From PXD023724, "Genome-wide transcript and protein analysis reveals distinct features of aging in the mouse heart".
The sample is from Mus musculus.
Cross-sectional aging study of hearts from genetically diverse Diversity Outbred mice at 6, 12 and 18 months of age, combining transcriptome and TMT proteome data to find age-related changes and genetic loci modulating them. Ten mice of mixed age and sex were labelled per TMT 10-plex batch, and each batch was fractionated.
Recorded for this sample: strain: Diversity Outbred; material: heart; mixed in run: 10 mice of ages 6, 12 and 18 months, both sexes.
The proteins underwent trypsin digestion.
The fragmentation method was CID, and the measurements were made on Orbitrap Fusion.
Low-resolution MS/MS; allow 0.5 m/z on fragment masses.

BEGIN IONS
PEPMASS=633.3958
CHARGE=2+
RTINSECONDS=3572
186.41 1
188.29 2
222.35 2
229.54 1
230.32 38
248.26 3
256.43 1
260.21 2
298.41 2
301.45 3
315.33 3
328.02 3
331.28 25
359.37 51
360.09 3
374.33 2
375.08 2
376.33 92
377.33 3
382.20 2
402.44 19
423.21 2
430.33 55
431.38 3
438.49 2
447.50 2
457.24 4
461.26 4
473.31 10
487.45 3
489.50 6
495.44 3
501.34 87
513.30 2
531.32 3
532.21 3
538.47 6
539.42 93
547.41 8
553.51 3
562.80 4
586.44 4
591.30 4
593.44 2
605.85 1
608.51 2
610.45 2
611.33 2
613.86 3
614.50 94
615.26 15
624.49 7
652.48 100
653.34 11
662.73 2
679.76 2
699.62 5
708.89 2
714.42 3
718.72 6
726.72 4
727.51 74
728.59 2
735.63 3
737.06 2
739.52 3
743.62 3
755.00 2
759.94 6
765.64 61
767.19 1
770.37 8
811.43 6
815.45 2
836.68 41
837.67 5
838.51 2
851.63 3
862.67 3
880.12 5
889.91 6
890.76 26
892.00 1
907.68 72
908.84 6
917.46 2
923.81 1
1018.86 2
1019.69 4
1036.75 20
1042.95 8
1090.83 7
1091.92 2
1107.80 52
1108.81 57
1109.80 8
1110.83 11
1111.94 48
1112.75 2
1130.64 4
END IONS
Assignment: (+229.16)-EAAILYK(+229.16), confident
Chemical formula: C54[13C]8H102N10[15N]2O15
Theoretical neutral mass: 1264.7797 Da
Mass error: -2.1 ppm
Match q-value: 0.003
Species: Mus musculus
Peak annotations:
652.48 → y3+
614.50 → b4+
539.42 → y2+
376.33 → y1+
501.34 → b3+
727.51 → b5+
907.68 → y6+
765.64 → y4+
430.33 → b2+
359.37 → b1+
836.68 → y5+
890.76 → b6+ or y6-NH3+
331.28 → a1+
402.44 → a2+
653.34 → y3+ M+1
473.31 → a3+
624.49 → parent-H2O++
908.84 → y6+ M+1
837.67 → y5+ M+1
586.44 → a4+
431.38 → b2+ M+1
377.33 → y1+ M+1
728.59 → b5+ M+1